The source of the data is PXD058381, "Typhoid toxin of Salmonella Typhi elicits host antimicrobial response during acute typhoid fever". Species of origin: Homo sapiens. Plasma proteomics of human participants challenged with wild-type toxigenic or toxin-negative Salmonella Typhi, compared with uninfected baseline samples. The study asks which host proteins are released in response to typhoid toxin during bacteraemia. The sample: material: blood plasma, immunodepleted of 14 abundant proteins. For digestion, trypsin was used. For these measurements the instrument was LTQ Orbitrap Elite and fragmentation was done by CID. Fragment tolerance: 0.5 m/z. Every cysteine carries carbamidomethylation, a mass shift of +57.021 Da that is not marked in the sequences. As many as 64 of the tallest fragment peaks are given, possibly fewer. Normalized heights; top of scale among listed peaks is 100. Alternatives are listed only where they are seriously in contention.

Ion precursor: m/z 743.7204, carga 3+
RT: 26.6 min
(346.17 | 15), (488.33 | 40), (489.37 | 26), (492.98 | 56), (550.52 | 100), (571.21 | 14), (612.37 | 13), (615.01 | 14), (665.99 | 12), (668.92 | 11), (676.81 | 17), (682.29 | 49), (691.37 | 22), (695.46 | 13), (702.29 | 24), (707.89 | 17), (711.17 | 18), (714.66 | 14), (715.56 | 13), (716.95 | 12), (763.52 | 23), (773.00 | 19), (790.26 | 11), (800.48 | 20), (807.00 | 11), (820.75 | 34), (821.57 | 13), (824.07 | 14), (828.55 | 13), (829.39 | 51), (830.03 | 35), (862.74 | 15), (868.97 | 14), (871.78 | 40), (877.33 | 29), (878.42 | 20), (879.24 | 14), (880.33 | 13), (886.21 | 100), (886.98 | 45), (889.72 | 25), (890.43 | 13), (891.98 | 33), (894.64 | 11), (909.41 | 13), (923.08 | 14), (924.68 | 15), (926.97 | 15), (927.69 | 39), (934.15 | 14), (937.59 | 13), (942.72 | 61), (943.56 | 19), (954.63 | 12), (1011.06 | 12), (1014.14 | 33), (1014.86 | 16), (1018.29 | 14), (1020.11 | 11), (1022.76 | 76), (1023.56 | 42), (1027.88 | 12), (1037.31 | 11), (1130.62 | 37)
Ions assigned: y15^2+ 886.21 | y9^2+ 550.52 | y17^2+ 1022.76 | y16^2+ 942.72 | y8^2+ 492.98 | y14^2+ 829.39 | y17^3+ 682.29 | y4 488.33 | b15^2+ 871.78 | b10 1130.62 | b3 346.17 | y7 828.55
Plausible peptides:
1. GQCIINSNKDDRPKDLSLR (0.99)
Calculated mass: 2228.1332 Da
Intensity explained: 40%
Bond coverage: 8 of 18
Source protein: Afamin (AFM, P43652)
Protein's organism: Homo sapiens
Observed mass: 2228.139 Da